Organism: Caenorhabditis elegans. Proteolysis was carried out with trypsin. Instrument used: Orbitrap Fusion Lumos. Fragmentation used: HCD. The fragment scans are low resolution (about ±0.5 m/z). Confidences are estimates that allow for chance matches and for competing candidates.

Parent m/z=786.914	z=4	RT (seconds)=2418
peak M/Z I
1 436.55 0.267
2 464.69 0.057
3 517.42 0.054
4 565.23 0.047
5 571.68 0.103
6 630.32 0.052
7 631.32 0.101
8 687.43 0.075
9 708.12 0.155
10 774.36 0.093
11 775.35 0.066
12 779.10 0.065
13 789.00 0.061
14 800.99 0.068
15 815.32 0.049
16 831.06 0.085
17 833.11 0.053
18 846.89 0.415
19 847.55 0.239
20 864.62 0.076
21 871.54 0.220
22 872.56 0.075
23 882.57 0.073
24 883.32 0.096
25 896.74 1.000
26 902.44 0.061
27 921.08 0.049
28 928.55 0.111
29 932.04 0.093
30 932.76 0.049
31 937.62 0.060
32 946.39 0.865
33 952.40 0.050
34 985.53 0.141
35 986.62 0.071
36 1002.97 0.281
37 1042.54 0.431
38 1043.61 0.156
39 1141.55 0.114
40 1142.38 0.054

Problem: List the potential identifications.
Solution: {"WKDVDLARESDVYDVVIVGGGPSGLSAAIR": "very high, 99%"}

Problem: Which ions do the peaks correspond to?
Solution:
  436.55 y9++
  464.69 y10++
  517.42 y5
  630.32 y6
  631.32 b16+++
  687.43 y7
  708.12 b12++
  774.36 y8
  846.89 b14++
  871.54 y9
  872.56 y9 isotope
  896.74 b15++
  928.55 y10
  946.39 b16++
  985.53 y11
  986.62 y11 isotope
  1002.97 b17++
  1042.54 y12
  1043.61 y12 isotope
  1141.55 y13
  1142.38 y13 isotope

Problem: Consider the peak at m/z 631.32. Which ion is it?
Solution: m/z 631.32 represents b16+++, namely the first 16 residues (WKDVDLARESDVYDVV), charge 3+.

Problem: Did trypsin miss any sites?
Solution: Missed cleavages: 2; C-terminal to K2 and R8.

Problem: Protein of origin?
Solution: Electron transfer flavoprotein-ubiquinone oxidoreductase, mitochondrial (let-721, Q11190), residues 39 to 68.

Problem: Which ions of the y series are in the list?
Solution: y5, y6, y7, y8, y9, y10, y11, y12 and y13.